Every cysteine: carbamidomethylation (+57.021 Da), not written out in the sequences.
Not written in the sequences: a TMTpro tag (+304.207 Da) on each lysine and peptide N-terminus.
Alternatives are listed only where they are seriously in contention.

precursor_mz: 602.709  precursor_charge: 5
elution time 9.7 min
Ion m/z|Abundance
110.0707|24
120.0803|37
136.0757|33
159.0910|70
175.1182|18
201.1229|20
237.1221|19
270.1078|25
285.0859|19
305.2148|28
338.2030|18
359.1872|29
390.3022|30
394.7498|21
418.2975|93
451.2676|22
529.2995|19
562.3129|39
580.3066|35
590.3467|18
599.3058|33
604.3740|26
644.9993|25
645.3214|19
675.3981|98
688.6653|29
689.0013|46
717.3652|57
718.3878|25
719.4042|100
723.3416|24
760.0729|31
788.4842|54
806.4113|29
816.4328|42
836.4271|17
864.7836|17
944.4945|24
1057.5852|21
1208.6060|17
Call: IWDLNMENRPVETYQVHEYLR (99%)
Molecular formula: C129[13C]7H206N34[15N]2O39S
Share of listed intensity explained: 57%
Backbone bonds with an ion: 11 of 20
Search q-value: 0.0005
Protein: Serine/threonine-protein phosphatase 2A 55 kDa regulatory subunit B alpha isoform (PPP2R2A, P63151)
Location: 310-330
Taxon: Homo sapiens
Precursor neutral mass: 3008.509 Da
Explained peaks: y1 175.1182, y3 451.2676, y4 580.3066, y5 717.3652, y5^2+ 359.1872, y6 816.4328, y7 944.4945, y9 1208.6060, y16^3+ 688.6653, b1 418.2975, b2 604.3740, b3 719.4042, y13-H2O^2+ 836.4271, a1 390.3022, p-NH3^5+ 599.3058, imm(H) 110.0707, imm(Y) 136.0757, imm(W) 159.0910, whole tag 305.2148, y16^3+ M+1 689.0013

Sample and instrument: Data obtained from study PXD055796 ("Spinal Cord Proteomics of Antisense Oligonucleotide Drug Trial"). The sample originates from Homo sapiens. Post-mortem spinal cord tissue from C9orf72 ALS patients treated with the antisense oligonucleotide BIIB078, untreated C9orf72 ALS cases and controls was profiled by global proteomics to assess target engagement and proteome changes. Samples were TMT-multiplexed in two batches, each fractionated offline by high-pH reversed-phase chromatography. Experimental condition: run type: fraction series; material: spinal cord tissue; extract: high-pH reversed-phase peptide fraction; fraction: 87. The peptides result from digestion with trypsin. Peptides were fragmented with HCD and the spectra were recorded on Orbitrap Astral.